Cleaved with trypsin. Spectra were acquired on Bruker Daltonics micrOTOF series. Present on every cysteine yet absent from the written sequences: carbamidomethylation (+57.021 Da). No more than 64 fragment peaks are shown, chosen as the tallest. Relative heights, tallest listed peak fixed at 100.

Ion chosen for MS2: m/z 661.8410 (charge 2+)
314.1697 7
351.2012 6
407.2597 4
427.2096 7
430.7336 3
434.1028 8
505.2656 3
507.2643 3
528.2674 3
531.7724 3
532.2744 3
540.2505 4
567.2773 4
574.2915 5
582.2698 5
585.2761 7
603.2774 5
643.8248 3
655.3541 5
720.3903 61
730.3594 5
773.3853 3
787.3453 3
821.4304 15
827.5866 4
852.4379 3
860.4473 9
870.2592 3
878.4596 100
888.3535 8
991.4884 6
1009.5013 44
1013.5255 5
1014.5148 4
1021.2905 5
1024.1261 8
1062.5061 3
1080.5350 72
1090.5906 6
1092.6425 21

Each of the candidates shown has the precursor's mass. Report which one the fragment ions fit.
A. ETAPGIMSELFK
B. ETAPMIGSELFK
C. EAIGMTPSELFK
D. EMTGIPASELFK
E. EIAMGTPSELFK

The answer is EIAMGTPSELFK, option E. b and y ion matches: 1 for A, 1 for B, 6 for C, 1 for D and 8 for E.

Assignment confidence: confident
Interpreted peaks: y3 407.26, y6 720.39, y7 821.43, y8 878.46, y9 1009.50, y10 1080.54, b3 314.17, b6 603.28, y8-18 860.45, y9-18 991.49